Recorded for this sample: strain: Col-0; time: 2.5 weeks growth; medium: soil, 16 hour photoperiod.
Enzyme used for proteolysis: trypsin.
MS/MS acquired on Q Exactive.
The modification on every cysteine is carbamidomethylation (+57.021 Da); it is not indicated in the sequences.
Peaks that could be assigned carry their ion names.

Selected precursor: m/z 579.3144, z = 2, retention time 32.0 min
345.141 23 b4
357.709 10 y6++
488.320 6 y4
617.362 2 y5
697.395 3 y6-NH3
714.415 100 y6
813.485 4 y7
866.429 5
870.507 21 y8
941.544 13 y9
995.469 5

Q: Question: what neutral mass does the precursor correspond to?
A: Subtract 1.00728 from the m/z and multiply the result by 2: 1156.614 Da.

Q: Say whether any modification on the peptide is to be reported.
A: No.

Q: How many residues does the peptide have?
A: It has 11 residues.

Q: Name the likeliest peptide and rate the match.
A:
#1 DTAGVPEVLTR (confidence 99%)

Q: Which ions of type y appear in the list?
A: y4, y5, y6, y7, y8 and y9.

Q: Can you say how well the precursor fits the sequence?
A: We calculate m/z 579.3117, so the error is +4.7 ppm.

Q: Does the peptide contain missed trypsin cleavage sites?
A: Missed sites: 0.

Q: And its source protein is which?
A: Probable plastid-lipid-associated protein 9, chloroplastic (PAP9, Q9M2P7), residues 278 to 288 (other genes whose proteins hold it: 2).